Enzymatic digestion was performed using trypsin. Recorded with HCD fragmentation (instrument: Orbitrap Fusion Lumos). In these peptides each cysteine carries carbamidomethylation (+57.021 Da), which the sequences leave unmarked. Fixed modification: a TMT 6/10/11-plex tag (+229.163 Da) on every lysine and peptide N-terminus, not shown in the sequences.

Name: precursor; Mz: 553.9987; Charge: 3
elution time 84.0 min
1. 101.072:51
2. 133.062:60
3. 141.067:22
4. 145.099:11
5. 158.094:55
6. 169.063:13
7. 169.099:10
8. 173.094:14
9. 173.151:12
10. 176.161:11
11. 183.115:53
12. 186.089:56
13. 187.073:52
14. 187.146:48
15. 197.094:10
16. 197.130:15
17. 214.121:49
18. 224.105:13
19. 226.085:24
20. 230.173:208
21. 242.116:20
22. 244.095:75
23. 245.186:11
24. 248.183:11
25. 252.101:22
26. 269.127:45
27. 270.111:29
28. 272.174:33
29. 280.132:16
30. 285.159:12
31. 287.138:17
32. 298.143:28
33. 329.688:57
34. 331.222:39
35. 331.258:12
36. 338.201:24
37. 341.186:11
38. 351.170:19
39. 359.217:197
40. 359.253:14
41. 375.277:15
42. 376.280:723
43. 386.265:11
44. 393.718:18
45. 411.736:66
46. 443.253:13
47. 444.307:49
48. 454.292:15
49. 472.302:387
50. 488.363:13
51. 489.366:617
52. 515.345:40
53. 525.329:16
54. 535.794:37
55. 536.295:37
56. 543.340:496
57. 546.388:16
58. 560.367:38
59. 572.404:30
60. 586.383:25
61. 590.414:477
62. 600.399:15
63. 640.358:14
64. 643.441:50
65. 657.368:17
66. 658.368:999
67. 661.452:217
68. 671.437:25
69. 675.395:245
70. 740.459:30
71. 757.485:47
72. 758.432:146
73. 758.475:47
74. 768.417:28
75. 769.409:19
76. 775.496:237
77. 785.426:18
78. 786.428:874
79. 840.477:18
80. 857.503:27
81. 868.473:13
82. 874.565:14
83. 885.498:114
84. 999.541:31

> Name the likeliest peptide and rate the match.
ELADQVNATLK
How sure: 0.99

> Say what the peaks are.
658.368 (b4), 786.428 (b5), 376.280 (y1), 489.366 (y2), 543.340 (b3), 590.414 (y3), 472.302 (b2), 775.496 (y5), 661.452 (y4), 230.173 (whole tag), 359.217 (b1), 758.432 (a5), 885.498 (b6), 244.095 (internal-DQ), 186.089 (internal-NA), 158.094 (internal-NA-CO), 187.073 (internal-AD), 101.072 (immonium Q), 643.441 (y4-H2O), 214.121 (internal-VN), 444.307 (a2), 757.485 (y5-H2O), 758.475 (y5-NH3), 269.127 (internal-NAT-H2O), 515.345 (a3), 331.222 (a1), 999.541 (b7), 572.404 (y3-H2O), 768.417 (b5-H2O), 857.503 (a6), 769.409 (b5-NH3), 287.138 (internal-NAT), 525.329 (b3-H2O), 454.292 (b2-H2O), 640.358 (b4-H2O), 173.094 (internal-AT), 359.253 (y1-NH3), 874.565 (y6), 868.473 (b6-NH3), 285.159 (internal-VNA), 145.099 (internal-AT-CO), 245.186 (y2++)

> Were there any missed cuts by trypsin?
It has none.

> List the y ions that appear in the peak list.
y1, y2, y3, y4, y5 and y6.

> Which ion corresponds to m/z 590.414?
The peak at m/z 590.414 is the ion y3, which here means the last 3 residues (TLK), charge 1+.

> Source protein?
Extracellular solute-binding protein family 3 (Dhaf_4752, B8FYZ5), residues 236 to 246.